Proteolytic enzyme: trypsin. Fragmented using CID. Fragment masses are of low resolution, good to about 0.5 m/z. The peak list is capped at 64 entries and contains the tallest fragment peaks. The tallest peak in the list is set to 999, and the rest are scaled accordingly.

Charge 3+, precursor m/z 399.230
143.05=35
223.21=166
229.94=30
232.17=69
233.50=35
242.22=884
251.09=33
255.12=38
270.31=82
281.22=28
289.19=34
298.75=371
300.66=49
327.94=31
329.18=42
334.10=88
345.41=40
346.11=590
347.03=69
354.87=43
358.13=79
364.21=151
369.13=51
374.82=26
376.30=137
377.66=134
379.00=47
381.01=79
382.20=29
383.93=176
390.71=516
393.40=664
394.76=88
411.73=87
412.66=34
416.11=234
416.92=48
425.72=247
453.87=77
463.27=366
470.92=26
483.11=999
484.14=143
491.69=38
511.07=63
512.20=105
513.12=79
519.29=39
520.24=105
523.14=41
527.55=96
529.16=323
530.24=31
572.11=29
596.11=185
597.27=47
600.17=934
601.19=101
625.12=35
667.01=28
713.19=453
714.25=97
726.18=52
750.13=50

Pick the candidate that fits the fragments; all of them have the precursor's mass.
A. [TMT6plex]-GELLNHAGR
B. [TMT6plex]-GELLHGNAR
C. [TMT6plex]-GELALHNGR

C, sequence [TMT6plex]-GELALHNGR.

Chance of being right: 0.99
Ions assigned: {"346.11": "y3", "483.11": "y4", "242.22": "y4^2", "596.11": "y5", "298.75": "y5^2", "334.10": "y6^2", "223.21": "y6^3", "390.71": "y7^2", "416.11": "b2", "529.16": "b3", "600.17": "b4", "713.19": "b5", "425.72": "b6^2", "393.40": "parent-H2O^3", "416.92": "b2 13C", "484.14": "y4 13C", "530.24": "b3 13C", "597.27": "y5 13C", "601.19": "b4 13C", "714.25": "b5 13C"}